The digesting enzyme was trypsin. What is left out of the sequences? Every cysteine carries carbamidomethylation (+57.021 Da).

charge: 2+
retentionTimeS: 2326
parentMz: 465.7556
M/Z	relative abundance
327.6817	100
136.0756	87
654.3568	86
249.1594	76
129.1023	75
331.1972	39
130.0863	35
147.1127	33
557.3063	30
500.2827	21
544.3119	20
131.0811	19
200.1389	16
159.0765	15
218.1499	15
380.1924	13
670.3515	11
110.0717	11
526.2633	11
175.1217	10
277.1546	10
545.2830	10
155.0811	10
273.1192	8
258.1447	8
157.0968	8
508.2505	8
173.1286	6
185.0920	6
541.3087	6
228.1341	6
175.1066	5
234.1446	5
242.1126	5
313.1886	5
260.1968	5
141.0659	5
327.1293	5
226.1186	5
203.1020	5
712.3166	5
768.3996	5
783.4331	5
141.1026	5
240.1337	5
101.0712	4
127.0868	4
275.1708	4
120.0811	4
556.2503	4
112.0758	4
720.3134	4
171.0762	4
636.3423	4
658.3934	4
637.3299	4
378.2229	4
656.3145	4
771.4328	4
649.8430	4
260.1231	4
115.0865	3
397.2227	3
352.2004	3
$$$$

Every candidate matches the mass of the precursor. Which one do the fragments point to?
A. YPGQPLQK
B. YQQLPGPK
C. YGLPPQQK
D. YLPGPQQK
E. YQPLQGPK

D (YLPGPQQK).

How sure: almost certain
Interpreted peaks: 327.6817 -> y6^2, 136.0756 -> immonium Y, 654.3568 -> y6, 249.1594 -> a2, 129.1023 -> y1-18, 130.0863 -> y1-17, 147.1127 -> y1, 557.3063 -> y5, 500.2827 -> y4, 380.1924 -> PGPQ internal, 277.1546 -> b2, 155.0811 -> PG internal, 258.1447 -> y2-17, 508.2505 -> PGPQQ internal, 226.1186 -> PQ internal, 101.0712 -> immonium Q, 127.0868 -> PG-28 internal, 275.1708 -> y2, 637.3299 -> y6-17